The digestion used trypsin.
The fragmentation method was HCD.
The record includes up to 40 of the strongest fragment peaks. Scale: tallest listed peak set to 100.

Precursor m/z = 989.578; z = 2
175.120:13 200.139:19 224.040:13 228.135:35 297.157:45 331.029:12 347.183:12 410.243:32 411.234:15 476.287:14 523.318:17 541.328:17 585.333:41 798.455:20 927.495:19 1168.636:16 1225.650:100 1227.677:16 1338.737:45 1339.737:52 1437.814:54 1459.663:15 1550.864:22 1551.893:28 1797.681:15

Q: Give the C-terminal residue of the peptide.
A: Arginine, symbol R.

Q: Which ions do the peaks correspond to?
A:
mz,ion
175.120,y1 +R
585.333,y5
798.455,y7 +NV
927.495,y8 +E
1168.636,y10 +QI
1225.650,y11 +G
1338.737,y12 +L
1437.814,y13 +V
1550.864,y14 +I
228.135,b2 +NL
541.328,b5 +SLI
297.157,b3-H2O
410.243,b4-H2O
523.318,b5-H2O
200.139,a2
1339.737,y12 M+1

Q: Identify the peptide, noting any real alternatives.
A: NLSLIVLGQIENVPEALR (high)

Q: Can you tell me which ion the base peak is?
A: The signal at m/z 1225.650 corresponds to y11, namely the last 11 residues (GQIENVPEALR), charge 1+.

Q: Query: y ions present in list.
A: y1, y5, y7, y8, y10, y11, y12, y13 and y14.